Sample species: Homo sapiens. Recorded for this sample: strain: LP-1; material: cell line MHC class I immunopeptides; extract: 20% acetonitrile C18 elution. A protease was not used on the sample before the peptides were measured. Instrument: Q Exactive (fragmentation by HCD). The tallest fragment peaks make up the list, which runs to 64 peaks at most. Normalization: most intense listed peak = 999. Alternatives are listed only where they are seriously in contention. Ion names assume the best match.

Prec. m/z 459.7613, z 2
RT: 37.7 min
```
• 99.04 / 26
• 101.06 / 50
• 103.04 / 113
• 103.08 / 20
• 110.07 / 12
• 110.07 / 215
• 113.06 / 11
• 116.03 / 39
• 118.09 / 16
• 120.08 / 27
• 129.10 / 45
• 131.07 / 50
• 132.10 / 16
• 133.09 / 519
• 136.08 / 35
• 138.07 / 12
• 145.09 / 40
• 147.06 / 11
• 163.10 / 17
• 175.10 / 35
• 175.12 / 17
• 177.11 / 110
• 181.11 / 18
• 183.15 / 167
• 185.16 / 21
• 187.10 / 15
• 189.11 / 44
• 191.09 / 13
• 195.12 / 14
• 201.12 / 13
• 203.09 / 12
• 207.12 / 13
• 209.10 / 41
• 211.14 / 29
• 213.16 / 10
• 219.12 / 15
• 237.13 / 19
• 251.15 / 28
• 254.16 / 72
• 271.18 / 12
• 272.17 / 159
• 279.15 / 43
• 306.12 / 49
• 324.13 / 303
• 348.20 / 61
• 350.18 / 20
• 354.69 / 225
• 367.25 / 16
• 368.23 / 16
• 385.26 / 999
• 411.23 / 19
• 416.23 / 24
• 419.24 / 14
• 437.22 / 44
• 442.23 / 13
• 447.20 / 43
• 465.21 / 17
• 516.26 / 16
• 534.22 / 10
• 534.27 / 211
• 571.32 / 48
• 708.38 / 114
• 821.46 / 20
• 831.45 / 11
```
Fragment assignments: immonium H (110.07), y1 (132.10), HA-CO internal (181.11), a2 (183.15), HA internal (209.10), b2 (211.14), IH internal (251.15), PR internal (254.16), y2-NH3 (271.18), HAD internal (324.13), b3 (348.20), y6^2 (354.69), y3-H2O (367.25), y3-NH3 (368.23), y3 (385.26), y7^2 (411.23), b4 (419.24), IHAD internal (437.22), b5-H2O (516.26), b5 (534.27), y5 (571.32), y6 (708.38), y7 (821.46)
Plausible peptides:
1. PIHADPRL | high
Chemical formula: C41H67N13O11
Monoisotopic mass: 917.5083 Da
Intensity explained: 60%
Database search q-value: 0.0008
Protein's organism: Homo sapiens
Order not fixed by the main ion series: P6-R7